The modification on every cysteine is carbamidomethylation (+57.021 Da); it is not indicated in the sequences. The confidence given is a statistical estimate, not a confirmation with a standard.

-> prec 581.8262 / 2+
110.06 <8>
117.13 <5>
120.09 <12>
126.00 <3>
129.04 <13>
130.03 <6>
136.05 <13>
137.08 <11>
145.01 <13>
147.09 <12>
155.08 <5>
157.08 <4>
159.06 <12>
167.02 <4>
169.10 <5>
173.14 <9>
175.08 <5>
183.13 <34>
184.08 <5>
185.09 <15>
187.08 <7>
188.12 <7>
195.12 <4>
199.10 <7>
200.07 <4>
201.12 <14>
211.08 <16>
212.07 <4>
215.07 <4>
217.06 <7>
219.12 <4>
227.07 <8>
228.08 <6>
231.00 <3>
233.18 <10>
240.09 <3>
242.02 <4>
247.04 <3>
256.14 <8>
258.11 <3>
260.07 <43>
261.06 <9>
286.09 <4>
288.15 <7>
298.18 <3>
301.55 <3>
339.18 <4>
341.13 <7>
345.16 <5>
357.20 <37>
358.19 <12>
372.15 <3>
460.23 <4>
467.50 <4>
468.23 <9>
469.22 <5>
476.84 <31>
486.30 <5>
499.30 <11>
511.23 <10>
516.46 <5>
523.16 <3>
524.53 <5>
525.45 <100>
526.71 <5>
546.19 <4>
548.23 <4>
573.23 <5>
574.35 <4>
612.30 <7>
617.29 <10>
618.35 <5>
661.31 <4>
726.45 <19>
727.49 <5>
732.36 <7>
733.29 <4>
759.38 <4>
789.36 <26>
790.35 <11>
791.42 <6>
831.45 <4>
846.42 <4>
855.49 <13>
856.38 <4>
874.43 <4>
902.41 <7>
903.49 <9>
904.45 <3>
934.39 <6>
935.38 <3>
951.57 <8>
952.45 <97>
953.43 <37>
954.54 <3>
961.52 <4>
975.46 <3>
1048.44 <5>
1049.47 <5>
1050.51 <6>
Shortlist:
- LPPENLSNLR[Label:13C(6)15N(4)], probability 99%
Modified residues: a heavy SILAC label on R10
Chemical formula: C44[13C]6H85N11[15N]4O16
Bonds covered: 8 of 9
Order taken from the database: S7-N8
Assignments: 183.13 a2+, 185.09 y1+, 211.08 b2+, 298.18 y2+, 476.84 y8++, 499.30 y4+, 525.45 y9++, 612.30 y5+, 726.45 y6+, 727.49 y6+ isotope, 855.49 y7+, 856.38 y7+ isotope, 952.45 y8+, 953.43 y8+ isotope, 961.52 b9-NH3+

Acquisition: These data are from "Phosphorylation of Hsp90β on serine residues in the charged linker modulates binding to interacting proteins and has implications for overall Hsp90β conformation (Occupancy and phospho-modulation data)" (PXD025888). Species sampled: Homo sapiens. Spectrometer: Orbitrap Fusion. Expect fragment mass errors of up to 0.5 m/z.